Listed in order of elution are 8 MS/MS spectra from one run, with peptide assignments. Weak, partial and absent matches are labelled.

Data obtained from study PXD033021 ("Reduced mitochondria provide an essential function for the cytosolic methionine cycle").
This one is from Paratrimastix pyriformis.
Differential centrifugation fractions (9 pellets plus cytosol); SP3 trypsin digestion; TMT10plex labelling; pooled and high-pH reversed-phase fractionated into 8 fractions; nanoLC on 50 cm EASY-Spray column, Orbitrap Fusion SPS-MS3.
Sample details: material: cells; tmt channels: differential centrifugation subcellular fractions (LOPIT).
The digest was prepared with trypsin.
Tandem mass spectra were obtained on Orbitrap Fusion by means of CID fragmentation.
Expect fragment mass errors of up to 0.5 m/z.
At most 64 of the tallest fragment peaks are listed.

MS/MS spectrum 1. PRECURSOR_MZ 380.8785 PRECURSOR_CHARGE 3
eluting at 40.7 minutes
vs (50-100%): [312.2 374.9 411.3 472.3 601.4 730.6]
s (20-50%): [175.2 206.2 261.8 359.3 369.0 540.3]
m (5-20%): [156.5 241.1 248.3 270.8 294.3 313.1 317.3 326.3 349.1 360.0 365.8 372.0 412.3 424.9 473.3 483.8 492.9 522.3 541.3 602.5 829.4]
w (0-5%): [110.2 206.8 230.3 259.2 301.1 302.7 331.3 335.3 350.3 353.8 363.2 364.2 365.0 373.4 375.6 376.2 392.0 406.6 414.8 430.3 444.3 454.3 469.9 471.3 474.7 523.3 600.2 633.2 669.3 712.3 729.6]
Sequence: [TMT6plex]-ELEEVHR (firm)
Monoisotopic mass: 1139.6138 Da | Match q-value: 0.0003
Assigned peaks: 110.2 (imm(H)), 156.5 (y2++), 175.2 (y1), 206.2 (y3++), 261.8 (y6+++ or y4-H2O++), 270.8 (y4++), 312.2 (y2), 326.3 (y5-H2O++), 331.3 (a1), 335.3 (y5++), 359.3 (b1), 365.8 (b4++), 374.9 (parent-H2O+++), 411.3 (y3), 412.3 (y3 iso1), 454.3 (b2-H2O), 472.3 (b2), 473.3 (b2 iso1), 483.8 (b6++), 522.3 (y4-H2O), 540.3 (y4), 541.3 (y4 iso1), 601.4 (b3), 602.5 (b3 iso1), 669.3 (y5), 730.6 (b4), 829.4 (b5)

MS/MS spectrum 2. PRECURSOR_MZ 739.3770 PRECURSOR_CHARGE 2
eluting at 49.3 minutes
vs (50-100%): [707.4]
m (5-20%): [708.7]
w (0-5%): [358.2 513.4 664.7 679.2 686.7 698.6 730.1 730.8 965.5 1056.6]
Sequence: [TMT6plex]-QM[Oxidation]QTAC[Carbamidomethyl]PALGR (tentative)
Assigned peaks: 358.2 (b1), 965.5 (b6)

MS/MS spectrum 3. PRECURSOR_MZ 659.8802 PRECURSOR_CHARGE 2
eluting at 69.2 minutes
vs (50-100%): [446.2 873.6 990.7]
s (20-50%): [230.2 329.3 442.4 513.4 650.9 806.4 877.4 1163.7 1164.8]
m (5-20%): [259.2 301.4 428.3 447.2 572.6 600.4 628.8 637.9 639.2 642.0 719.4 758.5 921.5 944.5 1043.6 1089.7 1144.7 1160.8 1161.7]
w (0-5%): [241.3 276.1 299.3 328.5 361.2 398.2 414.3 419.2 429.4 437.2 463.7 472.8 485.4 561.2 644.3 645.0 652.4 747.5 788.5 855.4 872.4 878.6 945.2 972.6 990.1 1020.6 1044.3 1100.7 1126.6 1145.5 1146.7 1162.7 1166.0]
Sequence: [TMT6plex]-VLASGTDAVTR (firm)
Monoisotopic mass: 1317.7455 Da | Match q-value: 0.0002
Assigned peaks: 259.2 (y2-NH3), 276.1 (y2), 301.4 (a1), 329.3 (b1), 414.3 (a2), 428.3 (y4-H2O), 442.4 (b2), 446.2 (y4), 447.2 (y4 iso1), 485.4 (a3), 513.4 (b3), 572.6 (a4), 600.4 (b4), 644.3 (y6-H2O), 650.9 (parent-H2O++), 719.4 (y7), 758.5 (b6), 788.5 (y8-H2O), 806.4 (y8), 855.4 (b7-H2O), 873.6 (b7), 877.4 (y9), 878.6 (y9 iso1), 944.5 (b8), 972.6 (y10-H2O), 990.7 (y10), 1043.6 (b9), 1126.6 (b10-H2O), 1144.7 (b10), 1145.5 (b10 iso1)

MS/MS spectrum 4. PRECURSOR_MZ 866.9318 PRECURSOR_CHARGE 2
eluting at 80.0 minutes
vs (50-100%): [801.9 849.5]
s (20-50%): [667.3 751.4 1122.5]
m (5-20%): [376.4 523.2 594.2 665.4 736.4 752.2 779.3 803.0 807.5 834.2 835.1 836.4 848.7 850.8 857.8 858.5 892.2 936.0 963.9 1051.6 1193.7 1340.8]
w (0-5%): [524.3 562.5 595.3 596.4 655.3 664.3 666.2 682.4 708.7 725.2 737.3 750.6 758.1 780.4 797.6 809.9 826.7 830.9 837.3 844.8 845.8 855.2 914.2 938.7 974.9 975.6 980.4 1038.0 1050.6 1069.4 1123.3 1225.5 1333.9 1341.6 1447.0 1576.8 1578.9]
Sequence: [TMT6plex]-YMASTAENGALYGR (good)
Monoisotopic mass: 1731.8453 Da | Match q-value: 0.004
Assigned peaks: 664.3 (b4-H2O), 665.4 (b4-NH3), 666.2 (b4-NH3 iso1), 682.4 (b4), 1051.6 (y10), 1225.5 (b10), 1340.8 (y13), 1341.6 (y13 iso1)

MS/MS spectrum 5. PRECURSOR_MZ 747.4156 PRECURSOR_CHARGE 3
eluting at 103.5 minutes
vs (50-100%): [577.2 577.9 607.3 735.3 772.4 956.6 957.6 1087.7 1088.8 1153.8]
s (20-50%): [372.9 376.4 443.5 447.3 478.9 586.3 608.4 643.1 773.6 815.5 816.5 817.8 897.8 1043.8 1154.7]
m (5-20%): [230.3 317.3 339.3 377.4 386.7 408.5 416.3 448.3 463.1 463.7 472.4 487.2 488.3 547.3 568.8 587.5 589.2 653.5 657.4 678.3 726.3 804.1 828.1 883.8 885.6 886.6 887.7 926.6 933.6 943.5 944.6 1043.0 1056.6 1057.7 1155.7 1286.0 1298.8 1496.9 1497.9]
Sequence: [TMT6plex]-SVAVADLAMPLQAHC[Carbamidomethyl]AK[TMT6plex] (firm)
Monoisotopic mass: 2239.2223 Da | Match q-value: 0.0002
Assigned peaks: 317.3 (b1), 372.9 (y4++), 376.4 (y1), 377.4 (y1 iso1), 408.5 (y5++), 416.3 (b2), 443.5 (b7++), 447.3 (y2), 448.3 (y2 iso1), 472.4 (y6++), 478.9 (b8++), 487.2 (b3), 488.3 (b3 iso1), 577.2 (y8++), 586.3 (b4), 587.5 (b4 iso1), 589.2 (y3-H2O), 607.3 (y3), 608.4 (y3 iso1), 643.1 (y9++), 657.4 (b5), 678.3 (y10++), 735.3 (y11++), 772.4 (b6), 773.6 (b6 iso1), 815.5 (y5), 816.5 (y5 iso1), 817.8 (b14++), 828.1 (y13++), 885.6 (b7), 886.6 (b7 iso1), 897.8 (b15++), 926.6 (y6-NH3), 943.5 (y6), 944.6 (y6 iso1), 956.6 (b8), 1056.6 (y7), 1057.7 (y7 iso1), 1087.7 (b9), 1153.8 (y8), 1154.7 (y8 iso1), 1496.9 (b13)

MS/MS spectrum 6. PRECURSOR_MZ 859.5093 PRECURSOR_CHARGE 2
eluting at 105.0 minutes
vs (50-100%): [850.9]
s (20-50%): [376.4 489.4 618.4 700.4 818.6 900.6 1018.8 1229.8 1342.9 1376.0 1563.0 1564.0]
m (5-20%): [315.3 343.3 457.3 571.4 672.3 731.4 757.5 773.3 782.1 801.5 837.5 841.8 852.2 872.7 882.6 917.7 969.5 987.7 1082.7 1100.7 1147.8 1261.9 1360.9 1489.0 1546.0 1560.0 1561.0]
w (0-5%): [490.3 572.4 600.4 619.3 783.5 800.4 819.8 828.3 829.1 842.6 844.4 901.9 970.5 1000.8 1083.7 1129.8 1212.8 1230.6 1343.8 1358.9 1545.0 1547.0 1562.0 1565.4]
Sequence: [TMT6plex]-LNNETVSIELK[TMT6plex] (firm)
Monoisotopic mass: 1717.0027 Da | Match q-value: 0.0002
Assigned peaks: 315.3 (a1), 343.3 (b1), 376.4 (y1), 457.3 (b2), 489.4 (y2), 490.3 (y2 iso1), 571.4 (b3), 572.4 (b3 iso1), 600.4 (y3-H2O), 618.4 (y3), 619.3 (y3 iso1), 672.3 (a4), 700.4 (b4), 731.4 (y4), 783.5 (b5-H2O), 800.4 (y5-H2O), 801.5 (b5), 818.6 (y5), 850.9 (parent-H2O++), 872.7 (a6), 882.6 (b6-H2O), 900.6 (b6), 917.7 (y6), 969.5 (b7-H2O), 987.7 (b7), 1000.8 (y7-H2O), 1018.8 (y7), 1082.7 (b8-H2O), 1100.7 (b8), 1129.8 (y8-H2O), 1147.8 (y8), 1212.8 (b9-NH3), 1229.8 (b9), 1230.6 (b9 iso1), 1261.9 (y9), 1342.9 (b10), 1343.8 (b10 iso1), 1358.9 (y10-NH3), 1376.0 (y10)

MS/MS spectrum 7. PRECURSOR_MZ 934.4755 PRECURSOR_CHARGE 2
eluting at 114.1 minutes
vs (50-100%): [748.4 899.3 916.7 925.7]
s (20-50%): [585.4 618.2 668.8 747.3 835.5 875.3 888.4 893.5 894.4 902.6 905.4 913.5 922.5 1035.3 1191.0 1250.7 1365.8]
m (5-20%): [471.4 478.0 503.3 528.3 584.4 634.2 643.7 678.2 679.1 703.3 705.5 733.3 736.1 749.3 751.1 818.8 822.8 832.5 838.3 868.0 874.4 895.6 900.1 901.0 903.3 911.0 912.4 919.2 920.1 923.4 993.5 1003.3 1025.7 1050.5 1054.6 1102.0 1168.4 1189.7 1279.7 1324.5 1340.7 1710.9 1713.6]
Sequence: [TMT6plex]-TGDDFVEGSQAMLLR (good)
Monoisotopic mass: 1866.9349 Da | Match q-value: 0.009
Assigned peaks: 503.3 (b3), 585.4 (y5-H2O), 618.2 (b4), 747.3 (b5-H2O), 875.3 (y8), 925.7 (parent-H2O++), 993.5 (b7), 1050.5 (b8), 1250.7 (y11), 1365.8 (y12)

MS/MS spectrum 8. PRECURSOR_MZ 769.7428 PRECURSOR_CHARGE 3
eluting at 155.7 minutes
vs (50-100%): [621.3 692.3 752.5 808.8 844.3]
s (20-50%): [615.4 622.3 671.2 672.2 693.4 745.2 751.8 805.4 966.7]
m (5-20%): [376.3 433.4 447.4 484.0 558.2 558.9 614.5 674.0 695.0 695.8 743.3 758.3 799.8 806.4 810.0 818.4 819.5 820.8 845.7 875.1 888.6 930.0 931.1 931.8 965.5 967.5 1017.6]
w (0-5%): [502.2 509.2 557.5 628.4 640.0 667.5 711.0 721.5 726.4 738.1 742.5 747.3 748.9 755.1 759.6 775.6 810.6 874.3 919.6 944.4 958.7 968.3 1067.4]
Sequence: [TMT6plex]-GDLLFIEEDQLLAPDAYR (good)
Monoisotopic mass: 2306.1997 Da | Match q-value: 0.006
Assigned peaks: 621.3 (y5), 622.3 (y5 iso1), 628.4 (b4), 692.3 (y6), 693.4 (y6 iso1), 695.8 (b10++), 751.8 (b11++), 775.6 (b5), 805.4 (y7), 806.4 (y7 iso1), 808.8 (b12++), 844.3 (b13++), 888.6 (b6), 1017.6 (b7)